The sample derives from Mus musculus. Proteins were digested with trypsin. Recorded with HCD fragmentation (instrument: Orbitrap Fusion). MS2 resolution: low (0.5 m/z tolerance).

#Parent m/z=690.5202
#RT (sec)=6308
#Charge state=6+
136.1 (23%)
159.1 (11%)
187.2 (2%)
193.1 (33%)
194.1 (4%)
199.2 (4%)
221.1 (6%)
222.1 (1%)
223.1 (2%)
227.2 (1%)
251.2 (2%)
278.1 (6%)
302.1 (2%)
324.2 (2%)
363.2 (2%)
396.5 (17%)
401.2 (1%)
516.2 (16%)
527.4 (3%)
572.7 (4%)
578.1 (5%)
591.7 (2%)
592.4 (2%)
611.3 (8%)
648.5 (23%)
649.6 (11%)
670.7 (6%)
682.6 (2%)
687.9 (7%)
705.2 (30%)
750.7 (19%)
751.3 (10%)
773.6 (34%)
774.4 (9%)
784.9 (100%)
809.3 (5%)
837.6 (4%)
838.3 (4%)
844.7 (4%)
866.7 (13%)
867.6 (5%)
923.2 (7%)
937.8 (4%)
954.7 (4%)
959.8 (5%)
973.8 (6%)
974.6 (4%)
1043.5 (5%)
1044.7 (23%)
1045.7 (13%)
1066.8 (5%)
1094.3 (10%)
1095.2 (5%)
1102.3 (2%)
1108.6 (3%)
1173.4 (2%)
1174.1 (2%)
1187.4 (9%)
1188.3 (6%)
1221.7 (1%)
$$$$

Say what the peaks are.
527.4 -> y8²⁺ | 591.7 -> y9²⁺ | 705.2 -> y11²⁺ | 773.6 -> y12²⁺ | 866.7 -> y13²⁺ | 973.8 -> y15²⁺ | 1066.8 -> y17²⁺ | 221.1 -> b2 | 278.1 -> b3 | 954.7 -> b17²⁺ | 611.3 -> y5-NH3 | 193.1 -> a2 | 396.5 -> y6²⁺ or b8²⁺ | 648.5 -> y10²⁺ or a7 | 136.1 -> imm. Y | 159.1 -> imm. W

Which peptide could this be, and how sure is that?
GYGLVEGDDRRQFEIATVSVDVWHILEFDYSRLPR
ID confidence: 99%

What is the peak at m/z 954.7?
The ion b17²⁺ accounts for m/z 954.7: the first 17 residues (GYGLVEGDDRRQFEIAT), charge 2+.

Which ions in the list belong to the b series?
b2, b3 and b17.